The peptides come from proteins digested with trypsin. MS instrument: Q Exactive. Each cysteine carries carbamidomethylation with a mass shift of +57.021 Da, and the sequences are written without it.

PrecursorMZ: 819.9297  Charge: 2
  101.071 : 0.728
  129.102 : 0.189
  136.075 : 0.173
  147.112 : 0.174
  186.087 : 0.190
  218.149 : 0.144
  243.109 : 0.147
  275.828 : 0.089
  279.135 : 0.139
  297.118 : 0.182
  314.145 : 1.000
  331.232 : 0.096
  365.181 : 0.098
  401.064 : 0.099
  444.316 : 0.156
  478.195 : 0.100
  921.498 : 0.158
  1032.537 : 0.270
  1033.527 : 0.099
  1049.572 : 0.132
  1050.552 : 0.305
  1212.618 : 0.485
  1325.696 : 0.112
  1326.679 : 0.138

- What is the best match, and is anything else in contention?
  ANQLYQNSEFLLAK
P(correct): 99%

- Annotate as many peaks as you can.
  [(101.071, "Imm-Q"), (129.102, "y_1-H2O"), (136.075, "Imm-Y"), (147.112, "y_1"), (186.087, "b_2"), (218.149, "y_2"), (243.109, "NQ internal"), (297.118, "b_3-NH3"), (314.145, "b_3"), (331.232, "y_3"), (444.316, "y_4"), (921.498, "y_8"), (1032.537, "y_9-NH3"), (1212.618, "y_10"), (1325.696, "y_11")]

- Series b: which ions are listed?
  b2 and b3.

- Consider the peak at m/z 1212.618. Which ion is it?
  What appears at m/z 1212.618 is y_10, namely the last 10 residues (YQNSEFLLAK), charge 1+.